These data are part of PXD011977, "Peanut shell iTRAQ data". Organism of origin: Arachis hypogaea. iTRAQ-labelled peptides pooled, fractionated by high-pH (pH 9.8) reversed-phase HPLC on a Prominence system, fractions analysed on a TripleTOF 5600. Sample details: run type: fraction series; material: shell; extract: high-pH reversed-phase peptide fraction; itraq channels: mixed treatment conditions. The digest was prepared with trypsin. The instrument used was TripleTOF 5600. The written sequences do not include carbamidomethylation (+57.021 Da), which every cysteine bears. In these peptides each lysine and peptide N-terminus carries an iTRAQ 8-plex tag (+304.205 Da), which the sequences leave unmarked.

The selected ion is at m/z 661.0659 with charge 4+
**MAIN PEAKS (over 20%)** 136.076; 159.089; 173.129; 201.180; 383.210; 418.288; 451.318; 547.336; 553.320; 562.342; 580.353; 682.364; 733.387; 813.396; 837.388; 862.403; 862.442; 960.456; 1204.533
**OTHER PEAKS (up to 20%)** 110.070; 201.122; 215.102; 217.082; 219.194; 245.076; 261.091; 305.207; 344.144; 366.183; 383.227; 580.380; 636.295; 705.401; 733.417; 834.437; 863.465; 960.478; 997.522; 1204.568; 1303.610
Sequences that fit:
1) LEGEEYLSIVDEFMEAVHAR	firm
Modified residues: only the fixed ones
Monoisotopic mass: 2640.3048 Da
Share of listed intensity explained: 57%
Cleavages seen: 10 of 19
Order not shown by the fragments: L1-E2, G3-E4, Y6-I9, D11-E12, A16-V17, H18-R20
Peaks accounted for: 383.21 (y3) | 553.32 (y5) | 682.36 (y6) | 813.40 (y7) | 960.48 (y8) | 1204.53 (y10) | 1303.61 (y11) | 547.34 (b2) | 733.42 (b4) | 862.44 (b5) | 366.18 (y3-NH3) | 173.13 (int(LS-CO)) | 201.12 (int(LS)) | 215.10 (int(VD)) | 217.08 (int(DE-CO)) | 245.08 (int(DE)) | 261.09 (int(ME)) | 344.14 (int(VDE)) | 110.07 (imm. H) | 136.08 (imm. Y)